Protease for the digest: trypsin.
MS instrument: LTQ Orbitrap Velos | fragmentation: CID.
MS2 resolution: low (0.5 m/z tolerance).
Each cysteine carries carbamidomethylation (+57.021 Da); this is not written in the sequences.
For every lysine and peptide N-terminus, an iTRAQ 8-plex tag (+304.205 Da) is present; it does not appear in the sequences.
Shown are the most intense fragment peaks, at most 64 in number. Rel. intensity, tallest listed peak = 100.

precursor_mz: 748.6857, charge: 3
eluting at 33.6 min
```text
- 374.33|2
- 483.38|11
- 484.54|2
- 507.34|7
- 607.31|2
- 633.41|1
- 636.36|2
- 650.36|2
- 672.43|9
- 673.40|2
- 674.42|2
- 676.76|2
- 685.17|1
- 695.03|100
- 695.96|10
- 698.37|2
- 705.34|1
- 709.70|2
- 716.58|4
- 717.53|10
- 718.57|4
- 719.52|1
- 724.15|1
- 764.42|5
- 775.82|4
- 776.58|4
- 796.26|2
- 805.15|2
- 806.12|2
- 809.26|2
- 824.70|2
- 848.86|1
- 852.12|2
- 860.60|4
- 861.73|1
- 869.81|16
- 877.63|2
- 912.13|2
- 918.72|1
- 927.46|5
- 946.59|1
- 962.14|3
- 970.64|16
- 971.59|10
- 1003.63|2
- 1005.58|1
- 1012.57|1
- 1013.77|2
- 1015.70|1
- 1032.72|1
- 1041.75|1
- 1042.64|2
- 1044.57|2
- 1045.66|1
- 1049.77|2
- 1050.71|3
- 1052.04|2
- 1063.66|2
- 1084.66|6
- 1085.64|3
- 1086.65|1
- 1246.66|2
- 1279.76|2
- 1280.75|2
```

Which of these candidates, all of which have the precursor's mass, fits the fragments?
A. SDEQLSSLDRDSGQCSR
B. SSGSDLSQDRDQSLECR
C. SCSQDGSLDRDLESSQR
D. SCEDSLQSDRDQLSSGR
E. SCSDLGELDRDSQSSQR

A: SDEQLSSLDRDSGQCSR. b and y ions with a match: 14 for A, 1 for B, 4 for C, 2 for D and 4 for E.

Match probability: 0.99
Peak labels: y7 at 809.26, y8++ at 483.38, y11 at 1280.75, y14++ at 805.15, y15++ at 869.81, b2 at 507.34, b4 at 764.42, b11++ at 775.82, b14++ at 912.13